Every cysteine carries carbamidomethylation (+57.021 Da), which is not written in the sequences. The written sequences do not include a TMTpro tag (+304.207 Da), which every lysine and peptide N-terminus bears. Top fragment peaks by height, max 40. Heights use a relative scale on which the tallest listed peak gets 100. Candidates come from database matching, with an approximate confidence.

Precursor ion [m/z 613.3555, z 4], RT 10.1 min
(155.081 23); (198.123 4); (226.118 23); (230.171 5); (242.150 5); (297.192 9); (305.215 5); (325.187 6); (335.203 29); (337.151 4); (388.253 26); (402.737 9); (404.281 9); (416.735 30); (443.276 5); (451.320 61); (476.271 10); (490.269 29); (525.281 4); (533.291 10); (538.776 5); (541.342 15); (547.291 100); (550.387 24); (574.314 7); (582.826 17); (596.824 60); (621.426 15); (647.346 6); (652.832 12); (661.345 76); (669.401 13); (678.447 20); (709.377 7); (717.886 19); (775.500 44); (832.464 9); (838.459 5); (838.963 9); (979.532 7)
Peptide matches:
* VHQYFNVELIQPGAVK 99%
Modified residues: only the fixed ones
Calculated mass: 2449.3979 Da
Precursor error: -2.0 ppm
Intensity explained: 88%
Backbone bonds with an ion: 14 of 15
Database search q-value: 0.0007
Protein match: Complement C3 (C3, P01024)
Organism: Homo sapiens
Stretches of unproven order: I10-Q11
Matched peaks: 547.291 = b6^2+; 661.345 = b8^2+; 451.320 = y1; 596.824 = b7^2+; 775.500 = y5; 416.735 = b4^2+; 490.269 = b5^2+; 335.203 = b3^2+; 388.253 = y5^2+; 550.387 = y2; 226.118 = internal QP; 155.081 = internal PG; 678.447 = y4; 717.886 = b9^2+; 541.342 = b2; 621.426 = y3; 669.401 = b3; 652.832 = b8-17^2+; 832.464 = b4; 404.281 = b1; 979.532 = b5; 709.377 = b9-17^2+; 325.187 = internal PGAV; 305.215 = tag ion; 538.776 = b6-17^2+; 838.459 = b11^2+; 242.150 = internal IQ; 198.123 = internal QP-28

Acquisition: Derived from Homo sapiens. Sample conditions: run type: fraction series; material: spinal cord tissue; extract: high-pH reversed-phase peptide fraction; fraction: 24. Digested with trypsin. The instrument was Orbitrap Astral, and the fragmentation method was HCD.